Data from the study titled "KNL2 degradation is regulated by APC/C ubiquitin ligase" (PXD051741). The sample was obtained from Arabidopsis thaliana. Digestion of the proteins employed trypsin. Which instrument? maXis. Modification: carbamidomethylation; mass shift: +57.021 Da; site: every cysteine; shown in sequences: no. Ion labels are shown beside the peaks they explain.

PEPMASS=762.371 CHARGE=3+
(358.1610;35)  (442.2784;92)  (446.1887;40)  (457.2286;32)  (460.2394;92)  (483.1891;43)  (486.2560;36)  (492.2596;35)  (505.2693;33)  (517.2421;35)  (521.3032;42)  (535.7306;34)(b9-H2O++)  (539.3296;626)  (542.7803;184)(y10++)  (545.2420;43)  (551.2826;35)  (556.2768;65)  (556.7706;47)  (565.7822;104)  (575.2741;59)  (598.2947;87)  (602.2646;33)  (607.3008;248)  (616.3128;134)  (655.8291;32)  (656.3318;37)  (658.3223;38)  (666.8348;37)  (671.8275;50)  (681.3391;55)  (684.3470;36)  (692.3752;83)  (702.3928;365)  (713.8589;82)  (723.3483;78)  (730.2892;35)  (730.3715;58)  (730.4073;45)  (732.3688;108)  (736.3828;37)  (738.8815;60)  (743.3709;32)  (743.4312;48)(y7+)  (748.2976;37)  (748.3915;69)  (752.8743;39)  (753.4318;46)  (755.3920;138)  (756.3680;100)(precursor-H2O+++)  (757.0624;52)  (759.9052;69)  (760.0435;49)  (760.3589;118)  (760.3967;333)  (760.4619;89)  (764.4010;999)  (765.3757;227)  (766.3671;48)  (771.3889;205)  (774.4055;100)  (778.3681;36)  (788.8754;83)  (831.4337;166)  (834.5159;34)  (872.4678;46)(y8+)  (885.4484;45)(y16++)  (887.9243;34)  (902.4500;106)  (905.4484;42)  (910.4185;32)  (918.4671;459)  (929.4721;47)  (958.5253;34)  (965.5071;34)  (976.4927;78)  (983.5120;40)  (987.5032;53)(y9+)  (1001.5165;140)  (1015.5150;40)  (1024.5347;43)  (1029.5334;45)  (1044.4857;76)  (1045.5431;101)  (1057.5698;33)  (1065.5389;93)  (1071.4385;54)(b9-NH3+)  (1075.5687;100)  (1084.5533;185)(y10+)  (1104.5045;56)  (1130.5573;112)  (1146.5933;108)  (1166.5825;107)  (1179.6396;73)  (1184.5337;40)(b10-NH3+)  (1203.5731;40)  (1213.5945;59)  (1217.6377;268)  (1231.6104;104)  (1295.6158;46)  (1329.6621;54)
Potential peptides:
- QCNLDKDVDLPDEGLELSPK - probable
Formula: C96H157N25O37S; Theoretical neutral mass: 2284.0893 Da; Intensity explained: 8%; Backbone bonds with an ion: 5 of 19; Order not shown by the fragments: Q1-L4, D5-L10, G14-K20